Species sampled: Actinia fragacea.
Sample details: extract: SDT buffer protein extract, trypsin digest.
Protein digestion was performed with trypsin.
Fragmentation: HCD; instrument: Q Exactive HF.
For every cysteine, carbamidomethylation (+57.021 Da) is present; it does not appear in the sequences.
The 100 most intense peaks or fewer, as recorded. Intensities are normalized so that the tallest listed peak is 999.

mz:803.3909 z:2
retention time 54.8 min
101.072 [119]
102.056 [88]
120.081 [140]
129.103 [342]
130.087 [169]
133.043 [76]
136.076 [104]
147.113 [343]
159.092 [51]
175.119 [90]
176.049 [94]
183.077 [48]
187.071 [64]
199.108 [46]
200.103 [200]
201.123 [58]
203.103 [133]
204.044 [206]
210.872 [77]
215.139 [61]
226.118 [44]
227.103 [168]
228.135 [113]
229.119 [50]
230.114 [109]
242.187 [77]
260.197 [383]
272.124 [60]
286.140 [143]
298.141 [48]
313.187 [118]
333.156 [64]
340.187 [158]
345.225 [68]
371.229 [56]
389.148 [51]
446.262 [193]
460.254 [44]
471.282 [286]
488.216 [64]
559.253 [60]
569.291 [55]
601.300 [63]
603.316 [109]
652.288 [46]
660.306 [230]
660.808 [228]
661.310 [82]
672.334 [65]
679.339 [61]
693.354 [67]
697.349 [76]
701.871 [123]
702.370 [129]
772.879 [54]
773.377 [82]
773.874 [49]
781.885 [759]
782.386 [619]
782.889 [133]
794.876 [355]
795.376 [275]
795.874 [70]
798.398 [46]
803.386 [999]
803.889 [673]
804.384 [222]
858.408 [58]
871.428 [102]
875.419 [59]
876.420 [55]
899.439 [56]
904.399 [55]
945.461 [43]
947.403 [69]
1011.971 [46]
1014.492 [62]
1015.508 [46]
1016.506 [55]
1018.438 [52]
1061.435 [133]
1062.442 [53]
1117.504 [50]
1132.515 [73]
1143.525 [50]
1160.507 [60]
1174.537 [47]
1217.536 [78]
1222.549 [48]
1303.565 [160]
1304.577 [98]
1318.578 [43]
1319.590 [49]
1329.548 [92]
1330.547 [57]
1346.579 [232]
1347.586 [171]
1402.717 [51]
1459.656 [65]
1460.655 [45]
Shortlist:
  [Carbamyl]-CPFRDVENVGELK - fairly confident, 90%
Mods: carbamylation on the N-terminus
Theoretical neutral mass: 1604.7617 Da
Mass error: +3.5 ppm
Explained intensity: 50%
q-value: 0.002
Precursor neutral mass: 1604.767 Da
Order not shown by the fragments: P2-E7
Explained peaks:
102.056	imm(E)
120.081	imm(F)
129.103	y_1-18
130.087	y_1-17
133.043	imm(C(cam))
147.113	y_1
176.049	a_1
204.044	b_1
242.187	y_2-18
260.197	y_2
286.140	int(VGE)
371.229	y_3-18
446.262	y_4
693.354	y_12-17^2+
701.871	y_12^2+
702.370	y_12^2+ M+1
794.876	prec-17^2+
795.376	prec-17^2+ M+1
795.874	prec-17^2+ M+2
803.386	prec^2+
803.889	prec^2+ M+1
804.384	prec^2+ M+2
947.403	b_7
1061.435	b_8
1062.442	b_8 M+1
1132.515	a_9
1160.507	b_9
1217.536	b_10
1318.578	a_11
1319.590	a_11 M+1
1329.548	b_11-17
1330.547	b_11-17 M+1
1346.579	b_11
1347.586	b_11 M+1
1402.717	y_12
1459.656	b_12
1460.655	b_12 M+1